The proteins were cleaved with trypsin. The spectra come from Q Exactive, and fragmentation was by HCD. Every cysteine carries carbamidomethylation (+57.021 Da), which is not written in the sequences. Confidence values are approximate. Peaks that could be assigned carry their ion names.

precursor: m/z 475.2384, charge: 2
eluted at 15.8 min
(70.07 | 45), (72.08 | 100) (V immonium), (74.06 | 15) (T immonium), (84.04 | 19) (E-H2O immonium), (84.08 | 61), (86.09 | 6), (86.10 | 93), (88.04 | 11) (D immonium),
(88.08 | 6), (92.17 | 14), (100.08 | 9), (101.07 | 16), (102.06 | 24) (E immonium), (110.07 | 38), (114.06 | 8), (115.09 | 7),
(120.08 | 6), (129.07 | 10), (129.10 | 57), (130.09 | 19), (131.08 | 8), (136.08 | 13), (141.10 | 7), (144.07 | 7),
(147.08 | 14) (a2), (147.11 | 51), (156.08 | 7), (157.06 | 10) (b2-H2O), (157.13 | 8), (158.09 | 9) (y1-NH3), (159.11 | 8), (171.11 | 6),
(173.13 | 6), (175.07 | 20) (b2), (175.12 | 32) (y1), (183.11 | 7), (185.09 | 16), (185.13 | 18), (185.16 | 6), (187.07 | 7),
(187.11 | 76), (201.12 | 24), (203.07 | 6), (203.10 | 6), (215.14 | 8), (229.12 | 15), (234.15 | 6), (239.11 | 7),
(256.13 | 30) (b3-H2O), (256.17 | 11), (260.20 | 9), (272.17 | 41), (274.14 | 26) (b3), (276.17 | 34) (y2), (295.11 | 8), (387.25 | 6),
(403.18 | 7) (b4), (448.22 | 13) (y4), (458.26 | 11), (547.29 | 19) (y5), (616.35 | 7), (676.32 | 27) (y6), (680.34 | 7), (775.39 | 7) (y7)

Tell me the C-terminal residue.
R = arginine.

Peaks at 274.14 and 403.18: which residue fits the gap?
The distance between the peaks is 129.04, which fits the residue mass of glutamate (E), 129.04.

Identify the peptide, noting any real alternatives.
{"SSVEVGDTR": "99%"}

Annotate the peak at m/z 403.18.
You are looking at b4 at m/z 403.18, which corresponds to the first 4 residues (SSVE), charge 1+.

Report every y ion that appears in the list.
y1, y2, y4, y5, y6 and y7.

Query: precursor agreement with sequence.
Theory gives m/z 475.2329; the error is then +11.6 ppm.

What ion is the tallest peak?
The peak at m/z 72.08 is assigned to V immonium, which represents the immonium ion of valine.